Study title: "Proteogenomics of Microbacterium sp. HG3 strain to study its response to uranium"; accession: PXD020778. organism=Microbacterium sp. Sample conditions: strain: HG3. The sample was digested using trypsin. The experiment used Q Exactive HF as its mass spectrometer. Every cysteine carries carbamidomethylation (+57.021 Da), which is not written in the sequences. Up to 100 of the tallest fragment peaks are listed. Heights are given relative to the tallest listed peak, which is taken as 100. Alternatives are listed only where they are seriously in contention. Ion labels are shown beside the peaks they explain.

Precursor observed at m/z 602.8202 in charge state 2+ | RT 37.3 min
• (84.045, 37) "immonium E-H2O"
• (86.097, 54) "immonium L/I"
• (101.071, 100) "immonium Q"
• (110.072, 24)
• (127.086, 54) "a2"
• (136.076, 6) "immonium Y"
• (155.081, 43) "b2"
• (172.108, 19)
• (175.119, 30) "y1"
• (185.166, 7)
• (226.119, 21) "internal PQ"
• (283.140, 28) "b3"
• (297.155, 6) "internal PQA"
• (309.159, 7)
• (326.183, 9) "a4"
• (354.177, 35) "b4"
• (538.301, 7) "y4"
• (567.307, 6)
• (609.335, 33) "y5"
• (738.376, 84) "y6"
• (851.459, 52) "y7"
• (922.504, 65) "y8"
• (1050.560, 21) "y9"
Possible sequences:
1. GPQAIEAVTYR [near certain]
Elemental formula: C53H85N15O17
Share of listed intensity explained: 92%
Cleavages seen: 7 of 10
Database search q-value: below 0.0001
Precursor neutral mass: 1203.626 Da